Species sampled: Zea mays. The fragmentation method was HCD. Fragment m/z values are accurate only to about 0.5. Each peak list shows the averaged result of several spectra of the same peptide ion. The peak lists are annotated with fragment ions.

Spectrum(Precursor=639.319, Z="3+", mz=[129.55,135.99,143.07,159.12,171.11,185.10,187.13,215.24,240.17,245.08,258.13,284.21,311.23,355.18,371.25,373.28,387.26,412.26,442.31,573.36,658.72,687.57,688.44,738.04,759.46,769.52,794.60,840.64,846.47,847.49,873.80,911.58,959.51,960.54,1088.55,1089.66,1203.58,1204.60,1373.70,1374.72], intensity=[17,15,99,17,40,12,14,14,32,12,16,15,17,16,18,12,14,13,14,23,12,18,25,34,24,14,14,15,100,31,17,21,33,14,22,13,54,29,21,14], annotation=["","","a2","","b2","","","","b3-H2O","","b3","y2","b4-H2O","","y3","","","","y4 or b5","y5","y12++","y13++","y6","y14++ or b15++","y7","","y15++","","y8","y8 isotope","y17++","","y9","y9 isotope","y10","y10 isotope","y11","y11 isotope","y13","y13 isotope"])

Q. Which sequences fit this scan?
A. AVSALTGIDEISADMASHK
Conf.: almost certain, 99%

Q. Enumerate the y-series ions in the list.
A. y2, y3, y5, y6, y7, y8, y9, y10, y11, y12, y13, y15 and y17.

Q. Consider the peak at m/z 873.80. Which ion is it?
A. What appears at m/z 873.80 is y17++, namely the last 17 residues (SALTGIDEISADMASHK), charge 2+.